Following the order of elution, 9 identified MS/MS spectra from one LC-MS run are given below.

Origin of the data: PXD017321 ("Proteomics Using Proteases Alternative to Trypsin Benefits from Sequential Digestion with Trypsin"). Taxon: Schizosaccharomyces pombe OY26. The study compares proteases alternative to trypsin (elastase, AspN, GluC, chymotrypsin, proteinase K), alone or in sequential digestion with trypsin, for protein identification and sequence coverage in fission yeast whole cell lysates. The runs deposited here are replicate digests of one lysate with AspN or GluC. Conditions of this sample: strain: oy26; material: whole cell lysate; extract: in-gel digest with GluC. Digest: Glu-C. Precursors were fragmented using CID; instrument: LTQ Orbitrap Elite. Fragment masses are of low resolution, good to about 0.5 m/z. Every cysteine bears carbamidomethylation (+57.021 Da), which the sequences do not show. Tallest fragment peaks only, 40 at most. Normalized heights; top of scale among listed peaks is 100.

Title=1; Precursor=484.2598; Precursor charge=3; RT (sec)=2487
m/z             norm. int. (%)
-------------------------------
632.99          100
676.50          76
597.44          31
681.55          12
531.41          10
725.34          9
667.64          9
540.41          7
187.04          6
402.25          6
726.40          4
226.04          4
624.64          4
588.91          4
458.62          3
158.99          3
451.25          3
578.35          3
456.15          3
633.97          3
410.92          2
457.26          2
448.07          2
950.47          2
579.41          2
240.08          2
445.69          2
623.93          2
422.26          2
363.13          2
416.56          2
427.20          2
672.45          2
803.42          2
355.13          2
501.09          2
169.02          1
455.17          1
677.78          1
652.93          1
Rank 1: VSANEPQPRPVKE
How sure: 99%
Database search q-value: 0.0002; Organism: Schizosaccharomyces pombe; Neutral mass: 1449.758 Da
Identified fragments: 158.99 = a(2) | 187.04 = b(2) | 240.08 = b(3)-H2O | 451.25 = y(12)+++ | 531.41 = y(9)-H2O++ | 540.41 = y(9)++ | 597.44 = y(10)++ | 632.99 = y(11)++ | 667.64 = y(12)-H2O++ or y(12)-NH3++ | 676.50 = y(12)++ | 725.34 = y(6) | 950.47 = y(8)

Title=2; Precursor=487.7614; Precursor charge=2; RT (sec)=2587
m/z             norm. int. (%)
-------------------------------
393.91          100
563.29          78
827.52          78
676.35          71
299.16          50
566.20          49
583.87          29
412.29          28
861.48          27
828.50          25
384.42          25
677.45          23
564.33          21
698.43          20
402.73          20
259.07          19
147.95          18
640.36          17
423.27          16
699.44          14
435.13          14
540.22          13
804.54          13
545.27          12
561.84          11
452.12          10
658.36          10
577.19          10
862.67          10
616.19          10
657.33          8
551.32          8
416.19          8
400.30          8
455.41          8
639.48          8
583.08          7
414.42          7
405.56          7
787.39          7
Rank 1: LGQIKSAEE
How sure: 99%
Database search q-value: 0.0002; Organism: Schizosaccharomyces pombe; Neutral mass: 973.508 Da
Identified fragments: 147.95 = y(1) | 259.07 = y(2)-H2O | 299.16 = b(3) | 393.91 = y(7)-H2O++ | 402.73 = y(7)++ | 412.29 = b(4) | 414.42 = b(8)++ | 435.13 = y(4) | 540.22 = b(5) | 545.27 = y(5)-H2O | 563.29 = y(5) | 564.33 = y(5) isotope | 658.36 = y(6)-H2O | 676.35 = y(6) | 677.45 = y(6) isotope | 698.43 = b(7) | 787.39 = y(7)-NH3 | 804.54 = y(7) | 827.52 = b(8) | 828.50 = b(8) isotope | 861.48 = y(8) | 862.67 = y(8) isotope

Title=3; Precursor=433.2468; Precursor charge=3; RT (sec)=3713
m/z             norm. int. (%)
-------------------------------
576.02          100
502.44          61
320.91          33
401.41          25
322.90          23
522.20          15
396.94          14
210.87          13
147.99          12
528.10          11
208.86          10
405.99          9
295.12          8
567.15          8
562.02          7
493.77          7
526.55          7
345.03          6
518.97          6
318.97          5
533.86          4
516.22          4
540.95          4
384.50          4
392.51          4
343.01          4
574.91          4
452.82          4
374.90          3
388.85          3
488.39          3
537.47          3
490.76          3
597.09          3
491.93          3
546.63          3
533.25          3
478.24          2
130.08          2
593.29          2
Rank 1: VAGHKAIVQVFE
How sure: 90%
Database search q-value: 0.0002; Organism: Schizosaccharomyces pombe; Neutral mass: 1296.719 Da
Identified fragments: 130.08 = y(1)-H2O | 147.99 = y(1) | 295.12 = y(2) | 388.85 = b(8)++ | 452.82 = b(9)++ | 502.44 = b(10)++ | 522.20 = y(4) | 576.02 = b(11)++

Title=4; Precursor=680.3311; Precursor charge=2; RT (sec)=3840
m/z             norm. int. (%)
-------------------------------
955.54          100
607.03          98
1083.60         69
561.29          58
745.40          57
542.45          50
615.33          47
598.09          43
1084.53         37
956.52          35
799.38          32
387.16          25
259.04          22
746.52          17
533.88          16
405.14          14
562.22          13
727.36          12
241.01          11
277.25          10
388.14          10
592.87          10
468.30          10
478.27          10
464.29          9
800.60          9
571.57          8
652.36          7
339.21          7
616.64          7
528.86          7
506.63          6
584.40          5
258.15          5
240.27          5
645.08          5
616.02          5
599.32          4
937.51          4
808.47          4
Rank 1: AGFERPSPIQEE
How sure: 99%
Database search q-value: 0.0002; Organism: Schizosaccharomyces pombe; Neutral mass: 1358.648 Da
Identified fragments: 258.15 = b(3)-H2O | 259.04 = y(2)-H2O or b(3)-NH3 | 277.25 = y(2) | 387.16 = b(4)-H2O or y(3)-H2O | 405.14 = y(3) or b(4) | 478.27 = y(8)++ or b(9)++ | 542.45 = b(10)++ | 561.29 = b(5) | 562.22 = b(5) isotope | 607.03 = b(11)++ | 615.33 = y(5) | 645.08 = y(11)++ | 727.36 = b(7)-H2O | 745.40 = b(7) | 746.52 = b(7) isotope | 799.38 = y(7) | 955.54 = y(8) | 956.52 = y(8) isotope | 1083.60 = b(10) | 1084.53 = y(9)

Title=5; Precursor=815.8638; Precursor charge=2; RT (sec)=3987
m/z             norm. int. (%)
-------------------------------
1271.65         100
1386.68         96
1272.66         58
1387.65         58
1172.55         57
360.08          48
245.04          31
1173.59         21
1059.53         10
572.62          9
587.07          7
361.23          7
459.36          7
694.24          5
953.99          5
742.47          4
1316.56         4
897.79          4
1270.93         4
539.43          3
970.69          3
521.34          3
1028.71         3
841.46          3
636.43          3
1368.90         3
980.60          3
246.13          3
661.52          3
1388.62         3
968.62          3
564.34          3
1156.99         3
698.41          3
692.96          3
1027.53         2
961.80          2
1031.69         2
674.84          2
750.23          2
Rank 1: GSVACSTCHVIVDPE
How sure: 99%
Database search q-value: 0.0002; Organism: Schizosaccharomyces pombe; Neutral mass: 1629.713 Da
Identified fragments: 245.04 = y(2) | 360.08 = y(3) | 361.23 = y(3) isotope | 459.36 = y(4) | 636.43 = b(12)++ | 742.47 = b(14)++ | 968.62 = y(8) | 1059.53 = b(10) | 1172.55 = b(11) | 1173.59 = b(11) isotope | 1271.65 = b(12) | 1272.66 = b(12) isotope | 1316.56 = y(11) | 1386.68 = b(13) | 1387.65 = y(12) | 1388.62 = y(12) isotope

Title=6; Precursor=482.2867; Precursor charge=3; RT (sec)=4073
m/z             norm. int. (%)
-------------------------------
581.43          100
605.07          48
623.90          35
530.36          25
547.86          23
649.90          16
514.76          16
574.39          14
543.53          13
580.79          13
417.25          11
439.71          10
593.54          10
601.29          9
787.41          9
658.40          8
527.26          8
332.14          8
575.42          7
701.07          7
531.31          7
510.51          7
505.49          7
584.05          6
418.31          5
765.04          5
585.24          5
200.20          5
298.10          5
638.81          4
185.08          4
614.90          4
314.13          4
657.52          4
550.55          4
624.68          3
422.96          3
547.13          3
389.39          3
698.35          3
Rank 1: MTRVIWKIIRE
How sure: 99%
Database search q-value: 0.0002; Organism: Schizosaccharomyces pombe; Neutral mass: 1443.838 Da
Identified fragments: 417.25 = y(3) | 422.96 = y(6)++ | 514.76 = b(8)++ | 530.36 = y(4) | 531.31 = y(4) isotope | 601.29 = b(5) | 657.52 = y(10)++ | 658.40 = y(5) | 787.41 = b(6)

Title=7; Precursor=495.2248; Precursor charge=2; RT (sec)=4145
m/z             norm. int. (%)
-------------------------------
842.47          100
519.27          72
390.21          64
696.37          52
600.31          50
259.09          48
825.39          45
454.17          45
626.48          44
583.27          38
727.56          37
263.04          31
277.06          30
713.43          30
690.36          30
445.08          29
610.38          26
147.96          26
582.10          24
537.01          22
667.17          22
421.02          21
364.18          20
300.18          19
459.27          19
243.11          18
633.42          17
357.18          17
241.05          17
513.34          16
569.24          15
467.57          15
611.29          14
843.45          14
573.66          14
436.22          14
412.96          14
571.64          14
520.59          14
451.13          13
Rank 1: GELGNEIEE
How sure: 99%
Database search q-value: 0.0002; Neutral mass: 988.435 Da
Identified fragments: 147.96 = y(1) | 259.09 = y(2)-H2O | 277.06 = y(2) | 300.18 = b(3) | 357.18 = b(4) | 390.21 = y(3) | 519.27 = y(4) | 583.27 = b(6)-NH3 | 600.31 = b(6) | 633.42 = y(5) | 690.36 = y(6) | 696.37 = b(7)-NH3 | 713.43 = b(7) | 825.39 = b(8)-NH3 | 842.47 = b(8) | 843.45 = b(8) isotope

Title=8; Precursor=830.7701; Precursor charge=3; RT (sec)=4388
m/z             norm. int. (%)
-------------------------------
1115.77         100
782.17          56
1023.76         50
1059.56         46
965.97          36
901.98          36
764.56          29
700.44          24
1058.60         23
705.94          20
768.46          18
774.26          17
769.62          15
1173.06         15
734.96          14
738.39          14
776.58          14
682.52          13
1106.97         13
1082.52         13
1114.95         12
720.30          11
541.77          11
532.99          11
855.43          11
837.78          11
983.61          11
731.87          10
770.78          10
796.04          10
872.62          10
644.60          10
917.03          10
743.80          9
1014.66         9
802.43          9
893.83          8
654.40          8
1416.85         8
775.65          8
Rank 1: DVLARVNSKVSTQKFQQDALNE
How sure: 90%
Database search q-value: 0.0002; Organism: Schizosaccharomyces pombe; Neutral mass: 2489.288 Da
Identified fragments: 541.77 = b(10)++ | 654.40 = b(6) | 682.52 = b(18)+++ | 768.46 = b(7) | 782.17 = b(21)+++ | 837.78 = b(15)++ | 855.43 = b(8) | 901.98 = b(16)++ | 965.97 = b(17)++ | 983.61 = b(9) | 1058.60 = b(19)++ | 1082.52 = b(10) | 1114.95 = b(20)++

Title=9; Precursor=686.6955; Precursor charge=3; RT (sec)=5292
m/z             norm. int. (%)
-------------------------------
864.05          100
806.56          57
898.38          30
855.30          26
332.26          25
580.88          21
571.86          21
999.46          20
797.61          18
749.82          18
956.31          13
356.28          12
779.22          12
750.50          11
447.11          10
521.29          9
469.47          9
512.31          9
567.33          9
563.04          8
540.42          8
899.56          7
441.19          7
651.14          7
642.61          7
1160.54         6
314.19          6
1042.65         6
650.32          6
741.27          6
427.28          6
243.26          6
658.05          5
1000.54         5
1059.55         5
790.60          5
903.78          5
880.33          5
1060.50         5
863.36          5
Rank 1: QTIIRSSSSVTPLQLDPSE
How sure: 90%
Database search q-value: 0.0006; Neutral mass: 2057.065 Da
Identified fragments: 314.19 = y(3)-H2O | 332.26 = y(3) | 447.11 = y(4) | 521.29 = b(10)-H2O++ | 571.86 = b(11)-H2O++ | 580.88 = b(11)++ | 749.82 = b(14)++ | 797.61 = b(15)-H2O++ | 806.56 = b(15)++ | 864.05 = b(16)++ | 880.33 = y(8)-H2O | 898.38 = y(8) | 899.56 = y(8) isotope | 956.31 = b(18)++ | 999.46 = y(9) | 1000.54 = y(9) isotope | 1059.55 = b(10) | 1160.54 = b(11)